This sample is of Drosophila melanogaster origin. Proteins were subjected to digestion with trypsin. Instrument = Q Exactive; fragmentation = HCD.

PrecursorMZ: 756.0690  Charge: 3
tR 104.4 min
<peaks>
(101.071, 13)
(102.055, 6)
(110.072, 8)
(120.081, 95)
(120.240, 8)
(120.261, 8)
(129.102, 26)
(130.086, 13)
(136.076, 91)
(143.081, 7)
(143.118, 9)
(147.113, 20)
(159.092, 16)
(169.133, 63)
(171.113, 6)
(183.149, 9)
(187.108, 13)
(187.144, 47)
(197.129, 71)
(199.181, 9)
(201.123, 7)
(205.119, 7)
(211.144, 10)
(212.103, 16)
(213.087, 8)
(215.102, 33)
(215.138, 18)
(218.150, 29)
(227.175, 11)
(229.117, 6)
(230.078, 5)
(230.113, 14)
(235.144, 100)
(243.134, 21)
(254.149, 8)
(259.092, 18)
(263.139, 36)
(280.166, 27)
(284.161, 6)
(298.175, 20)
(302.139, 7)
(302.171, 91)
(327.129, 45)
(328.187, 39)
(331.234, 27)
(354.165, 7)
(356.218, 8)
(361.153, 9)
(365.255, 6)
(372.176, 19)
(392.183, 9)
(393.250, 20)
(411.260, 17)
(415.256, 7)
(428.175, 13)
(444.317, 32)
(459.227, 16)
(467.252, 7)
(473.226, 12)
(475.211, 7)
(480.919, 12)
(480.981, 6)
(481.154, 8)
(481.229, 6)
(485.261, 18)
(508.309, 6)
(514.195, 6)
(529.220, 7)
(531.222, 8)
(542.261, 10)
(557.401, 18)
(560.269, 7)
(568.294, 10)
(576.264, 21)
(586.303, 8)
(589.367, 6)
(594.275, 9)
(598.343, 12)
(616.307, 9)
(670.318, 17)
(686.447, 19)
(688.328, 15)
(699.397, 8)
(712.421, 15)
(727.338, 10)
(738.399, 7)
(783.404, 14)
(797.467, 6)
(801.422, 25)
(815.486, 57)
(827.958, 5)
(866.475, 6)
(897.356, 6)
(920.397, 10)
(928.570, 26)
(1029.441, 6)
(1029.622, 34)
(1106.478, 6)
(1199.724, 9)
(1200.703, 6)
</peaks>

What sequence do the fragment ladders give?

The 3+ precursor ion, m/z 756.0690, has neutral mass 2265.185 Da.

y series, reading in from the C-terminus, initial value water plus a proton (19.018):
y1 147.113: +128.095 = K
y2 218.150: +71.037 = A
y3 331.234: +113.084 = L/I
y4 444.317: +113.083 = L/I
y5 557.401: +113.084 = L/I
y6 686.447: +129.046 = E
y7 815.486: +129.039 = E
y8 928.570: +113.084 = L/I
y9 1029.622: +101.052 = T
y11 1199.724: +170.102 = tentatively A + V, or G + L/I, order unknown
From the last y ion to the intact peptide (MH+): 1066.47 = an open gap

b series (read from the N-terminus; start 1.007, a proton):
b2 263.139: +262.132 = tentatively V + Y, order unknown
b3 392.183: +129.044 = E
b5 594.275: +202.092 = tentatively A + M, or C + V, or T + T, order unknown
b? 920.397: +326.122 = a gap consistent with Y + Y

Given the precursor mass, the b ion at 920.397 and the y ion at 1199.724 break bonds that are 147.08 apart: F

Combined: <gap 262.132>E<gap 202.092><gap 326.122>F<gap 170.102>TLEELLLAK. These steps give only the mass of each gap. Any L could be I.

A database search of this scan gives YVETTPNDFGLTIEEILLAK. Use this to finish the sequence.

- YV: calculated 262.132, observed 262.132
- TT: calculated 202.095, observed 202.092
- PND: calculated 326.123, observed 326.122
- GL: calculated 170.106, observed 170.102
Peptide mass: 2265.178 Da (calculated).

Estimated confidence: confident
Labelled peaks:
235.144 a2
120.081 immonium F
136.076 immonium Y
815.486 y7
327.129 internal-PND
263.139 b2
1029.622 y9
444.317 y4
218.150 y2
331.234 y3
928.570 y8
129.102 y1-H2O
576.264 b5-H2O
147.113 y1
686.447 y6
372.176 internal-IEE
557.401 y5
485.261 internal-IEEI
428.175 internal-TPND
130.086 y1-NH3
473.226 internal-TIEE
920.397 b8
594.275 b5
392.183 b3
1199.724 y11
356.218 internal-EIL
531.222 internal-PNDFG
354.165 internal-IEE-H2O
201.123 y2-NH3
1106.478 b10-H2O
102.055 immonium E
827.958 y15-H2O^2